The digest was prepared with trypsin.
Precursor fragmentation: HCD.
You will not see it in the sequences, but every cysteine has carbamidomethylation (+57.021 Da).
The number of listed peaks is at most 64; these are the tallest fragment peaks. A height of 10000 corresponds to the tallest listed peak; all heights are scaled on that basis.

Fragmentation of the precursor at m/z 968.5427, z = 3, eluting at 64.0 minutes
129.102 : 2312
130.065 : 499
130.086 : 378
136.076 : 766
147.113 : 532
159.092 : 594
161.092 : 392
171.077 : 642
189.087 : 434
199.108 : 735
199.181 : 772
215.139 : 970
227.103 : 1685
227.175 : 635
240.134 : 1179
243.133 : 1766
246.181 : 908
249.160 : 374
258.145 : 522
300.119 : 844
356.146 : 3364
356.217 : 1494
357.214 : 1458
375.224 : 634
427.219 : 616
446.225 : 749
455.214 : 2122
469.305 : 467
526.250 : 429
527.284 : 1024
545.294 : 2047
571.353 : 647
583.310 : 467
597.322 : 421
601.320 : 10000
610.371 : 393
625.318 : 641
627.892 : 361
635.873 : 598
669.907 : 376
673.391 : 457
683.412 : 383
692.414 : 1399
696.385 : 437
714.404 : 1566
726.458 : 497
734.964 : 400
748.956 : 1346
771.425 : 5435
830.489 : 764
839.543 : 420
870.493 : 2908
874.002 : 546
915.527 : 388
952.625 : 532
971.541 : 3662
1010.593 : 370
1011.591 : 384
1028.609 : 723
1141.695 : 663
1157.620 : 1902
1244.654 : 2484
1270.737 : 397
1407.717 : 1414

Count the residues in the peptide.
It has 25 residues.

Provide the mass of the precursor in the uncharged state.
Mass (neutral) 2902.606 Da, computed as (m/z − 1.00728) × 3.

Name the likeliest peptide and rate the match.
TSEKVKNKILELLYSWTVGLPEEVK [0.99]

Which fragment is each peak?
y1-H2O (129.102); y1-NH3 (130.086); immonium Y (136.076); y1 (147.113); immonium W (159.092); a2 (161.092); b2-H2O (171.077); b2 (189.087); int. PE-CO (199.108); int. IL-CO (199.181); int. LE-CO (215.139); int. PE (227.103); int. IL (227.175); int. EK-H2O (240.134); int. LE (243.133); y2 (246.181); int. EK (258.145); b3-H2O (300.119); int. PEE (356.146); int. ILE (356.217); y3-H2O (357.214); y3 (375.224); b4 (446.225); int. PEEV (455.214); int. ILEL (469.305); b5-H2O (527.284); b5 (545.294); b10^2 (571.353); y5-H2O (583.310); y5 (601.320); b11^2 (635.873); b6 (673.391); b12-H2O^2 (683.412); b12^2 (692.414); y6 (714.404); b13^2 (748.956); y7 (771.425); b14^2 (830.489); y8 (870.493); b15^2 (874.002); b8 (915.527); y9 (971.541); b9-H2O (1010.593); b9-NH3 (1011.591); b9 (1028.609); b10 (1141.695); y10 (1157.620); y11 (1244.654); b11 (1270.737); y12 (1407.717)

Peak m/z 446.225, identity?
The peak at m/z 446.225 comes from b4, that is, the first 4 residues (TSEK), charge 1+.